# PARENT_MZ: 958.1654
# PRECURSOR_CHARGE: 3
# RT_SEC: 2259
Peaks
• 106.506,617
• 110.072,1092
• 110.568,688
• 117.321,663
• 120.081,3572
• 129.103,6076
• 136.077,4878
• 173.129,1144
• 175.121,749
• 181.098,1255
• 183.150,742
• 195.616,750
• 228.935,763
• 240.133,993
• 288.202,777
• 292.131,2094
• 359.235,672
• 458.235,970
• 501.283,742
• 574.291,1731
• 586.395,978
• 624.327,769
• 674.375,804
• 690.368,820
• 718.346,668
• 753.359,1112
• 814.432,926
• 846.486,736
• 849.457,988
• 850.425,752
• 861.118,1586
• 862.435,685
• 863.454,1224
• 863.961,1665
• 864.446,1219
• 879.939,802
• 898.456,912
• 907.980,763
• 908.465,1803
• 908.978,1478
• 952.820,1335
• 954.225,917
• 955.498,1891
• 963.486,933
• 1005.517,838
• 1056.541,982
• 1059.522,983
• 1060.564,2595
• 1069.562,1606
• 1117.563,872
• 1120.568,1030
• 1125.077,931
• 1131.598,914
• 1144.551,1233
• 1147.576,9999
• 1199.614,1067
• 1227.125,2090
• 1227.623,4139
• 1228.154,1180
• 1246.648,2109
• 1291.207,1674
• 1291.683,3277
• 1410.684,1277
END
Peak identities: 120.081 -> F immonium | 136.077 -> Y immonium | 175.121 -> y1 | 292.131 -> b2 | 501.283 -> internal-PAGFK | 574.291 -> y10++ | 674.375 -> y6 | 753.359 -> b6 | 850.425 -> b7 | 861.118 -> y23+++ | 862.435 -> y15-H2O++ | 863.454 -> b15++ | 863.961 -> b15++ M+1 | 898.456 -> y16-NH3++ | 955.498 -> y17++ | 963.486 -> b8 | 1060.564 -> b9 | 1125.077 -> y20++ | 1131.598 -> b10 | 1147.576 -> y10 | 1227.125 -> y22++ | 1227.623 -> y22++ M+1 | 1246.648 -> y11
Sequences that fit:
#1 YQKGFEPLPAGFKYVPFNDVEALSR, probability 0.99
Elemental formula: C136H198N32O37; Calculated monoisotopic mass: 2871.4596 Da; Error: +5.2 ppm; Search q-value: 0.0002; Order not shown by the fragments: Y1-Q2, G4-F5, G11-Y14, P16-D19, V20-S24

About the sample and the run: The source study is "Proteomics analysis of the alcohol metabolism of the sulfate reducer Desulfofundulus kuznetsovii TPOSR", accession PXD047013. Sample source (organism): Desulfofundulus sp. TPOSR. The sample: strain: TPOSR (DSM 110707); genome: GCF_011393055.1; material: cells; treatment: lactate (20 mM) as electron donor; time: mid-exponential phase. Protease: trypsin. These are HCD spectra acquired on Orbitrap Exploris 480.